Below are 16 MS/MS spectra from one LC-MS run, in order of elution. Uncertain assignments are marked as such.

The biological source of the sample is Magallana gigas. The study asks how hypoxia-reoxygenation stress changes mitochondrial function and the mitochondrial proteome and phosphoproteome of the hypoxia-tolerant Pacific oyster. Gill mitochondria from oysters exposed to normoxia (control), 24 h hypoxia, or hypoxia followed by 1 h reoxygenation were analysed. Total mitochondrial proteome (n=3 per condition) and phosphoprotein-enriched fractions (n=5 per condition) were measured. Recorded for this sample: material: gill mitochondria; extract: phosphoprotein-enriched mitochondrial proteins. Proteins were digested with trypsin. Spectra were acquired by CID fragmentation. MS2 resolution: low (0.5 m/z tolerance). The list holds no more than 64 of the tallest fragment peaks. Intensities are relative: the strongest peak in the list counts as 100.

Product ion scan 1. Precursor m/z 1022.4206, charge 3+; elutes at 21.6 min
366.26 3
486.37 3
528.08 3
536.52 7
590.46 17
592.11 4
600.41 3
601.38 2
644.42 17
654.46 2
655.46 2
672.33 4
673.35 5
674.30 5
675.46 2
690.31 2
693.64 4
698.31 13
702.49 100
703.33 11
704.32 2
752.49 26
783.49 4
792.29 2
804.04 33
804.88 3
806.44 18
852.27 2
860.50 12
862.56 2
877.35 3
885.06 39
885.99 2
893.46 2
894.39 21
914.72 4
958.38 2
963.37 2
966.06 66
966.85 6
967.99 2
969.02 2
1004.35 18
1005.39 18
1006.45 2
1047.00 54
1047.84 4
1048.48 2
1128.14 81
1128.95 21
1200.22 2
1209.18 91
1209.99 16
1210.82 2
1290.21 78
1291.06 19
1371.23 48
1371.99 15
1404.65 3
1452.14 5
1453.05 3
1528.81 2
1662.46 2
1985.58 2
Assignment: none found
Measured neutral mass: 3064.240 Da

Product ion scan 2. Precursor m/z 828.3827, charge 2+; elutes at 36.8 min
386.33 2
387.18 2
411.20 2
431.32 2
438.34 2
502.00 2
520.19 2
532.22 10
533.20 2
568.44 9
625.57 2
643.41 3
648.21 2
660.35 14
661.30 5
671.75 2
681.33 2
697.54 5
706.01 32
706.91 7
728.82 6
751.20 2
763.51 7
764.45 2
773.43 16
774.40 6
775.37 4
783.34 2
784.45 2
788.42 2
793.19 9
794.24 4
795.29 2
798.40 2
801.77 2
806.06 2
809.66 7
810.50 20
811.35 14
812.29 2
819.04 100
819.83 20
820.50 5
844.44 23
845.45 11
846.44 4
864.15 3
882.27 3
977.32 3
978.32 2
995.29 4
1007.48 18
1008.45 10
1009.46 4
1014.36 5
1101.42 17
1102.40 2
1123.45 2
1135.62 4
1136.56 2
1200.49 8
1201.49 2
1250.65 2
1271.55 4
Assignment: not identified
Measured neutral mass: 1654.751 Da

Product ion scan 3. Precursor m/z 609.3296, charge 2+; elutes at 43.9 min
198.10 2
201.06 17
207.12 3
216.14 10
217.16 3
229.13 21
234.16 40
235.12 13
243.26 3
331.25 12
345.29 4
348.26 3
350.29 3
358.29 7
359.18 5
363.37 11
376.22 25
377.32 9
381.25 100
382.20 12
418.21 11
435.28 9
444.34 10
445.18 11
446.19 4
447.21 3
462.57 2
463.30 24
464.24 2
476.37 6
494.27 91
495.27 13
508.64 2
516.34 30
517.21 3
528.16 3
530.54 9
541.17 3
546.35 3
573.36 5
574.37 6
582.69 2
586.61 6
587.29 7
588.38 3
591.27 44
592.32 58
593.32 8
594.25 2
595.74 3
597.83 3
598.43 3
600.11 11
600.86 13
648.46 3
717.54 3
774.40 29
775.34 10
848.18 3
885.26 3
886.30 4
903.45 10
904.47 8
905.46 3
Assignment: not identified
Measured neutral mass: 1216.645 Da

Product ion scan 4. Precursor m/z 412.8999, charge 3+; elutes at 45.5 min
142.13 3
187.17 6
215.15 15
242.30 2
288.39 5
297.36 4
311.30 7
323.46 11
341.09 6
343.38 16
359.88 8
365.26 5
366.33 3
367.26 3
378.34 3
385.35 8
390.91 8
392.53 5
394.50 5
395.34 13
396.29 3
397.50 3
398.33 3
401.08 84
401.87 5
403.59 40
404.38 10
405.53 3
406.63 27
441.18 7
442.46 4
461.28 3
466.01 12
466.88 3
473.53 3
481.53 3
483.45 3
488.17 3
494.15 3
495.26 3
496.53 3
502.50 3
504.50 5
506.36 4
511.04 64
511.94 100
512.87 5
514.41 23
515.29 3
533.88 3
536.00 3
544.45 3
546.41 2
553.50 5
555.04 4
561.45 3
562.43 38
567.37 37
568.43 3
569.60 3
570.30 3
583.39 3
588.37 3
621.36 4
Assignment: no confident match
Measured neutral mass: 1235.678 Da

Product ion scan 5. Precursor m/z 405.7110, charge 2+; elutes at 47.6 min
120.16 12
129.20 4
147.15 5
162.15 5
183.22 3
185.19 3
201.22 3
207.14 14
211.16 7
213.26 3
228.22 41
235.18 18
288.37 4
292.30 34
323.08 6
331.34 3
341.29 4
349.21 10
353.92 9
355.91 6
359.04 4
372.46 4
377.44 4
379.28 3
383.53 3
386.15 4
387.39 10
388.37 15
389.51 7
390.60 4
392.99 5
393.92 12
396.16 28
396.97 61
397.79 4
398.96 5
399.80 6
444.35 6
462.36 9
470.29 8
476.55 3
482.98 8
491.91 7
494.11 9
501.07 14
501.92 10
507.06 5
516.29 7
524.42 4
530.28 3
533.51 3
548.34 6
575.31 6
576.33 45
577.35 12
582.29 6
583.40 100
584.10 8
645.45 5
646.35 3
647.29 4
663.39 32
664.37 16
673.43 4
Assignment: none found
Measured neutral mass: 809.407 Da

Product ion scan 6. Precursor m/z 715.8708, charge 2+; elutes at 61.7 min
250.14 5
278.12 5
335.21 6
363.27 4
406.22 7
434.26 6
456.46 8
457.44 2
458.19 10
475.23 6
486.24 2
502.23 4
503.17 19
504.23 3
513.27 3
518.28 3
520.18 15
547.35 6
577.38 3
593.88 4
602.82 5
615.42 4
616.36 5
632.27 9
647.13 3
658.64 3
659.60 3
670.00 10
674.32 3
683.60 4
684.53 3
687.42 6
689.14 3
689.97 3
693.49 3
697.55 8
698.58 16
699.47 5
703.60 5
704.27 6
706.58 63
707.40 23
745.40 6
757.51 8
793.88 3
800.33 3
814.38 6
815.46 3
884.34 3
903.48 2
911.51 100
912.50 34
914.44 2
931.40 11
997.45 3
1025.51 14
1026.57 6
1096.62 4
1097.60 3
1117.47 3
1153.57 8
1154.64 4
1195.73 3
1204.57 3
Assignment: no confident match
Measured neutral mass: 1429.727 Da

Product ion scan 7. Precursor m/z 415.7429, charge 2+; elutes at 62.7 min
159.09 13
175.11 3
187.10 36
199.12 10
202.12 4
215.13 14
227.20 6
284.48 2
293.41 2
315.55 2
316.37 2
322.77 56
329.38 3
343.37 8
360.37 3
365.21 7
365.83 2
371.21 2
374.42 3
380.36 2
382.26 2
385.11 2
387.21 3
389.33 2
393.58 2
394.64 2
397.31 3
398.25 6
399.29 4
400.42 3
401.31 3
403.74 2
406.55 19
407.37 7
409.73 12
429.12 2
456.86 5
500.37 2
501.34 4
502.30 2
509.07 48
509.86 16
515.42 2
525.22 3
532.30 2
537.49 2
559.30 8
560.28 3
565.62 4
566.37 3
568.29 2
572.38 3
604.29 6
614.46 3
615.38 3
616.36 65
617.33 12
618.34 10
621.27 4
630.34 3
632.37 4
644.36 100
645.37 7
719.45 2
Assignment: unknown
Measured neutral mass: 829.471 Da

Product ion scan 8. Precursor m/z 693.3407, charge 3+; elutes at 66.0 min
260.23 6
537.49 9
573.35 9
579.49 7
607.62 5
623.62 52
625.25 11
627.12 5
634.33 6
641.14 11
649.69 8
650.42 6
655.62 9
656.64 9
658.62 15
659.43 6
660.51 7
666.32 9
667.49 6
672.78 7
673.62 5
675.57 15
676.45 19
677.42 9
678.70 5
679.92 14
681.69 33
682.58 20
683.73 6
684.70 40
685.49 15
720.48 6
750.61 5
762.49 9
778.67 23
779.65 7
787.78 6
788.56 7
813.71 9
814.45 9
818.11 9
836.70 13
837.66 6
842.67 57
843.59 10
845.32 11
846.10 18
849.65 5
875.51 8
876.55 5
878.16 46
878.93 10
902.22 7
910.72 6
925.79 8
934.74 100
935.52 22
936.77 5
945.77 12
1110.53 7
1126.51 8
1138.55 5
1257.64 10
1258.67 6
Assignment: TSSIDSGDKNPTLQNIEMK - probable, 85%
Elemental formula: C85H144N24O34S | Mass error: +0.3 ppm | Measured neutral mass: 2077.000 Da
Fragment ions:
- y5, 634.33
- y6, 762.49
- y7, 875.51
- y9++, 537.49
- y14++, 787.78
- y15++, 845.32
- y16++, 902.22
- y17++, 945.77
- y2-H2O, 260.23
- b6-H2O, 573.35
- y11++ or b13++, 658.62
- b16++ or y15-H2O++, 836.70
- y7 isotope, 876.55

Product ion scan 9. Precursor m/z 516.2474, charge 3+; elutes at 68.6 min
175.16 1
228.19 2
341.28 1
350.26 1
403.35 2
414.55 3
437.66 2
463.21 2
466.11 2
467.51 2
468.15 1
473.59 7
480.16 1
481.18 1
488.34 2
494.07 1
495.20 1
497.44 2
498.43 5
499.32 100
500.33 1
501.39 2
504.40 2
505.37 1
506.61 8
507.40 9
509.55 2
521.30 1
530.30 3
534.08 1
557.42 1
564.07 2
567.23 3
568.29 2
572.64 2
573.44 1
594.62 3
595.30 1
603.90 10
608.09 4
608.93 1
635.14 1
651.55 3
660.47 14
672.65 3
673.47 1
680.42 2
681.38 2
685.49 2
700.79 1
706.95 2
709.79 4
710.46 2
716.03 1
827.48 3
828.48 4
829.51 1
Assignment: GAVIFGHDDTMVER - confident, 98%
Elemental formula: C66H103N19O22S | Mass error: -2.7 ppm | Measured neutral mass: 1545.720 Da
Fragment ions:
- y3, 403.35
- y9++, 530.30
- y10++, 603.90
- y11++, 660.47
- y12++, 709.79
- b3, 228.19
- b10++, 507.40

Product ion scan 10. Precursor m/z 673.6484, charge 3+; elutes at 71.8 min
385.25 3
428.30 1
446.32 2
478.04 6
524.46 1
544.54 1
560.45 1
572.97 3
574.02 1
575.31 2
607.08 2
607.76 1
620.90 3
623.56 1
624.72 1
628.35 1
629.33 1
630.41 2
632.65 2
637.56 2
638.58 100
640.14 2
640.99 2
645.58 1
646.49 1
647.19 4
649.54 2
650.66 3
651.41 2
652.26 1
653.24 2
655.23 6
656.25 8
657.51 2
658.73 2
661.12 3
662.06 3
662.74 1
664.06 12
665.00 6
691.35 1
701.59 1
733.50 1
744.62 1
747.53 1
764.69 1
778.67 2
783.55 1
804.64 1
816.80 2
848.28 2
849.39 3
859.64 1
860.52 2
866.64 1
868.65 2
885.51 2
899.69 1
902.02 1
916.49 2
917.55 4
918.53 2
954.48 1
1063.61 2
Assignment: no confident match
Measured neutral mass: 2017.923 Da

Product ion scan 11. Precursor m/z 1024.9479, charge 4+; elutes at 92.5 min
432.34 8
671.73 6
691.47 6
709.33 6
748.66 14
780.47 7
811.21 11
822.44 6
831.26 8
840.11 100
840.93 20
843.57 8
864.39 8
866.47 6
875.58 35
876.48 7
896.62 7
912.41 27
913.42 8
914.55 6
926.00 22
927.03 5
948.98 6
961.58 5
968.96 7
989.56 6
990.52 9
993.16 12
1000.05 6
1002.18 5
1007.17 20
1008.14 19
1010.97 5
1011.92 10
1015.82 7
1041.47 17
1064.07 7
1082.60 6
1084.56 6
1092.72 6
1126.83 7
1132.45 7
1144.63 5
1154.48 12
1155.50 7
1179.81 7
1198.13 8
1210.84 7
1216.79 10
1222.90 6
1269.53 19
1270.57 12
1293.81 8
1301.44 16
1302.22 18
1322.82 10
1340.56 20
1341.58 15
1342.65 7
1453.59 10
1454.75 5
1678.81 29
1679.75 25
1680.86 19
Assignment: no peptide assigned
Measured neutral mass: 4095.762 Da

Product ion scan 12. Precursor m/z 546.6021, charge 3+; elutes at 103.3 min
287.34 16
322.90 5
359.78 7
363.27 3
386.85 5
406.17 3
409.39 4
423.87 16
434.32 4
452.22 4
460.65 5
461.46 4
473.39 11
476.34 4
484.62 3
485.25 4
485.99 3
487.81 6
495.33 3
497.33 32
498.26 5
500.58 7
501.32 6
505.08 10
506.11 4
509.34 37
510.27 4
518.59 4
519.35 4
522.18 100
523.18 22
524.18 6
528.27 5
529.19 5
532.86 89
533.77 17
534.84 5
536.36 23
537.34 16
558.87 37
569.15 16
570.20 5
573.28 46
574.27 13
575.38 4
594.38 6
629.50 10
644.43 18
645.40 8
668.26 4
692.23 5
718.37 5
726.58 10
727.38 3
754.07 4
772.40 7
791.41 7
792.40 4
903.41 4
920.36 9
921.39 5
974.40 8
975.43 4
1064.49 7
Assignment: no reliable match
Measured neutral mass: 1636.784 Da

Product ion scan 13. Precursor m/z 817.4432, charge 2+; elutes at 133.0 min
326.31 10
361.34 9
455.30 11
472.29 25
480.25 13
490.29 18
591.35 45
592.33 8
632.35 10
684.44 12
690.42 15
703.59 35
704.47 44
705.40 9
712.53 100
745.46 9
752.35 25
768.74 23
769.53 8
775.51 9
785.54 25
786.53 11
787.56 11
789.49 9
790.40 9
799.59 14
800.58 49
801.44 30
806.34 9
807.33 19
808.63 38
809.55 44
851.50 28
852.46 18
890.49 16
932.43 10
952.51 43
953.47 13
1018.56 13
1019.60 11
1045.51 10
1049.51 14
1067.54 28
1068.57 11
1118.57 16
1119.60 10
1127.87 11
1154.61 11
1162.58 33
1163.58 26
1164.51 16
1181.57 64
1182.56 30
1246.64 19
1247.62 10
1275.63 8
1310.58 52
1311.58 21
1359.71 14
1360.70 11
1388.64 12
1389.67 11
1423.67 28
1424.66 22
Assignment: KDDIITFIDTPSLR - possible, 50%
Measured neutral mass: 1632.872 Da
Fragment ions:
- y7, 801.44
- y9, 1049.51
- y11, 1275.63
- y4-NH3 or b4-NH3, 455.30
- y4 or b4, 472.29
- y10 or b10, 1162.58
- precursor-H2O++, 808.63

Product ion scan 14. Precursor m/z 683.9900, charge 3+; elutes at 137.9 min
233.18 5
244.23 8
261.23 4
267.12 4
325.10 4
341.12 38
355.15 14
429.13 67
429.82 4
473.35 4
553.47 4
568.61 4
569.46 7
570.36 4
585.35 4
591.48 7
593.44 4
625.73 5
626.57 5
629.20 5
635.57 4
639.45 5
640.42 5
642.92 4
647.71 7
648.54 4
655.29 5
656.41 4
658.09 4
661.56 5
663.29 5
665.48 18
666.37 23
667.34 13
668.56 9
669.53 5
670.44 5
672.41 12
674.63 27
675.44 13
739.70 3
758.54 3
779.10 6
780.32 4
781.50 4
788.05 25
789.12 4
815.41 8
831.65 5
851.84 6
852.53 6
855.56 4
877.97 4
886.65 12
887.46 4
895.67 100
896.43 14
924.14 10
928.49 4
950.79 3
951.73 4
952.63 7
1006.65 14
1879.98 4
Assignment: no confident match
Measured neutral mass: 2048.948 Da

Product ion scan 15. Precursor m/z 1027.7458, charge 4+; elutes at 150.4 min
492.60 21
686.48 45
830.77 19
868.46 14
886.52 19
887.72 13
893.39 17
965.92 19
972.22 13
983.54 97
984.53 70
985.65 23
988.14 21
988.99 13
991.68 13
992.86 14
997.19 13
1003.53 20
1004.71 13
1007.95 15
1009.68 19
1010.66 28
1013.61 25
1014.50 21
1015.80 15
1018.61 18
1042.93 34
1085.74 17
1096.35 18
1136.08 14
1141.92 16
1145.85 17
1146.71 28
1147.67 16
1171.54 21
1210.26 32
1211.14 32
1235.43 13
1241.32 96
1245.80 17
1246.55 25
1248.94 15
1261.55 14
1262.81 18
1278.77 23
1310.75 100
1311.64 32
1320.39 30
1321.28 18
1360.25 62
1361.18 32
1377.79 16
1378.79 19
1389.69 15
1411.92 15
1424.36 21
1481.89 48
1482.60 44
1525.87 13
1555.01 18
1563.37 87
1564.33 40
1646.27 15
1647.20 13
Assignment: not identified
Measured neutral mass: 4106.954 Da

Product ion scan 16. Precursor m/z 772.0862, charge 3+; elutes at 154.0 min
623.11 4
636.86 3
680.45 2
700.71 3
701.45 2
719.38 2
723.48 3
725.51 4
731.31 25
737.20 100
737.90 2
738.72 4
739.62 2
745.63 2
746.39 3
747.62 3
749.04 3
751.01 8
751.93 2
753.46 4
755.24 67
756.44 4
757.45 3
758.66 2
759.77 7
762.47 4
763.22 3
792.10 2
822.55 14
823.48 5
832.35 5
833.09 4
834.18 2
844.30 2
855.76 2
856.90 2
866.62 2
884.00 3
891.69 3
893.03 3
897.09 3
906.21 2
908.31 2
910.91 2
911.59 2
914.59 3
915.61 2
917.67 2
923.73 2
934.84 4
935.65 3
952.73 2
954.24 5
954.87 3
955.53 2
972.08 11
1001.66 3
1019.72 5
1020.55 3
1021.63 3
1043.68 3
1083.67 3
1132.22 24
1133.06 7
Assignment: not identified
Measured neutral mass: 2313.237 Da